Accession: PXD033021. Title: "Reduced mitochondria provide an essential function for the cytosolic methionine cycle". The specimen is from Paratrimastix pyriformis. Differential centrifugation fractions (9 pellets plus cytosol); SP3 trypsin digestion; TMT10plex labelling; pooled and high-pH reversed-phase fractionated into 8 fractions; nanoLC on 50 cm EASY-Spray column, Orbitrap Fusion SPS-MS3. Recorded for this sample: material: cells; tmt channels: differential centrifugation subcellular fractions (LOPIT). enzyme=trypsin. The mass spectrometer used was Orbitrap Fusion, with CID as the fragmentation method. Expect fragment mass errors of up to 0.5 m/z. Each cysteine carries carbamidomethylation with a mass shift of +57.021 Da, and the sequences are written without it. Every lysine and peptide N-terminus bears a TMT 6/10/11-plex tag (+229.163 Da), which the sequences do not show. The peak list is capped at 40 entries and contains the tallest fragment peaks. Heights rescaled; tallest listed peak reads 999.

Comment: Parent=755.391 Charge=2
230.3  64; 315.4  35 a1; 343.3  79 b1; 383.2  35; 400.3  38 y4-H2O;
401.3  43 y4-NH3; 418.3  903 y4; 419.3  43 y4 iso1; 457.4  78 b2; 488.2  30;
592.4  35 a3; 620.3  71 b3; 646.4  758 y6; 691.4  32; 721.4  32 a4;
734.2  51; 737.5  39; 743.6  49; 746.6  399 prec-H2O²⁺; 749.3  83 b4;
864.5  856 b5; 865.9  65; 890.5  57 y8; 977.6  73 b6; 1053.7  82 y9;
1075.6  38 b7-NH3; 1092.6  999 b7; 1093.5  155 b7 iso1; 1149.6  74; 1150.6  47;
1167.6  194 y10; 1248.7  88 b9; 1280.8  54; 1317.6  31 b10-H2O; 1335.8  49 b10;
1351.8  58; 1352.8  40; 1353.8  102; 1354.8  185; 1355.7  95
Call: LNYEDIDGVSR, probability 99%
Mods: only the fixed ones
Explained intensity: 84%
Bonds covered: 9 of 10
Protein match: CCR4-NOT transcription complex subunit 1 (PAPYR_2662, A0ABQ8UNT2)
Stretches of unproven order: G8-V9